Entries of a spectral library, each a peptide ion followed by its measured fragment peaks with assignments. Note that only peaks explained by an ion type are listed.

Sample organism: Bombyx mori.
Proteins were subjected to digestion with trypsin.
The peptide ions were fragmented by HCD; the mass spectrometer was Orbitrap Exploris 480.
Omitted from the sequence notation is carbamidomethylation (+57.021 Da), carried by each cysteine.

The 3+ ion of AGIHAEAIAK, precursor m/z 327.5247
```text
110.072 = 448 immonium H
129.067 = 40 b2
129.103 = 1000 y1-18
130.087 = 372 y1-17
147.114 = 417 y1
201.125 = 44 y2-17
218.151 = 167 y2
272.128 = 68 internal AEA
308.174 = 83 internal GIH
370.213 = 157 y7^2
379.209 = 40 b4
531.320 = 34 y5
579.292 = 105 b6
602.353 = 99 y6
739.419 = 36 y7
```
Confidence: 99%

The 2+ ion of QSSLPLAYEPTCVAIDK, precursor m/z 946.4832
```text
183.150 = 391 internal LP-28
188.104 = 101 a2
198.089 = 185 b2-18
199.073 = 91 b2-17
211.146 = 269 internal LP
216.099 = 770 b2
262.142 = 183 y2
282.183 = 303 internal PLA
285.121 = 643 b3-18
303.132 = 481 b3
359.140 = 83 internal PTC
375.227 = 100 y3
388.222 = 102 a4
398.206 = 403 b4-18
399.194 = 177 b4-17
416.217 = 110 b4
445.247 = 94 internal PLAY
446.263 = 230 y4
458.210 = 117 internal PTCV
496.245 = 71 b5-17
529.247 = 206 internal PTCVA
545.337 = 69 y5
574.291 = 200 internal PLAYE
642.337 = 127 internal PTCVAI
679.386 = 57 b7-18
705.367 = 99 y6
903.468 = 1000 y8
937.979 = 73 precursor-17^2
971.491 = 57 b9-18
1014.503 = 94 y9-18
1032.510 = 350 y9
1195.576 = 448 y10
1266.612 = 391 y11
1379.700 = 98 y12
1476.752 = 928 y13
```
Confidence: 99%

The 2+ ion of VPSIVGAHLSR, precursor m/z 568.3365
```text
169.135 = 313 a2
175.120 = 371 y1
197.130 = 255 b2
284.162 = 167 b3
369.254 = 173 a4
397.250 = 162 b4
512.298 = 134 y4
518.801 = 352 y10^2
583.340 = 136 y5
640.358 = 1000 y6
739.427 = 834 y7
852.515 = 242 y8
939.545 = 662 y9
1036.605 = 177 y10
```
Confidence: 99%

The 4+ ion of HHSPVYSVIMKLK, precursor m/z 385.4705
```text
260.199 = 496 y2
275.127 = 1000 b2
344.149 = 311 b3-18
362.161 = 770 b3
373.229 = 259 internal IMK
388.295 = 293 y3
395.689 = 238 b7-18^2
486.314 = 167 internal IMKL
519.339 = 574 y4
558.283 = 509 b5
731.493 = 230 y6
790.367 = 193 b7-18
818.523 = 331 y7
```
Confidence: 99%